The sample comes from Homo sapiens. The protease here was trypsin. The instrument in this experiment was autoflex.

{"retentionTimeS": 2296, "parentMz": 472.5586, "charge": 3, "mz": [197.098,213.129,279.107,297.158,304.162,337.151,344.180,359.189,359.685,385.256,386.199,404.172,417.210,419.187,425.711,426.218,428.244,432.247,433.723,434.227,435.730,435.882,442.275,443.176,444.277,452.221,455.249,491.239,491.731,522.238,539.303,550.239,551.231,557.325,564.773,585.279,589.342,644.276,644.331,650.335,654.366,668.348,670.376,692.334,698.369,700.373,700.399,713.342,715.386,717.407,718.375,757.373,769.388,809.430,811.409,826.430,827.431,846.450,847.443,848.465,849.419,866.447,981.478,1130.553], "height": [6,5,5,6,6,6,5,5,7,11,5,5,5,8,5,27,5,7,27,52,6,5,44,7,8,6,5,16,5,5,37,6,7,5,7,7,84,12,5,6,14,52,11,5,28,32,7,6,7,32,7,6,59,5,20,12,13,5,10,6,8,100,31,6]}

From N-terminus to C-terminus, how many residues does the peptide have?
12 residues.

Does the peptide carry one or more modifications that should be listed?
No modifications to list.

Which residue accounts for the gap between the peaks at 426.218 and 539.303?
For a gap of 113.085, the match is leucine or isoleucine (L/I), with residue mass 113.084.

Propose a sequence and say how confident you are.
{"MGVFDPTEIHNR": "99%"}

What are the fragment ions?
| m/z | ion |
|---|---|
| 866.447 | y7 |
| 769.388 | y6 |
| 668.348 | y5 |
| 539.303 | y4 |
| 981.478 | y8 |
| 426.218 | y3 |
| 433.723 | y7^2 |
| 491.239 | y8^2 |
| 849.419 | y7-NH3 |
| 564.773 | y9^2 |
| 443.176 | int(DPTE) |
| 304.162 | int(GVF) |
| 650.335 | y5-H2O |
| 550.239 | b5 |
| 692.334 | int(PTEIHN) |
| 522.238 | a5 |
| 344.180 | int(TEI) |

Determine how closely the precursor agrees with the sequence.
The calculated m/z is 472.5627, so the error is -8.7 ppm.

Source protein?
Protein cornichon homolog 4 (CNIH4, Q9P003), residues 93 to 104.

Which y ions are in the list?
y3, y4, y5, y6, y7, y8 and y9.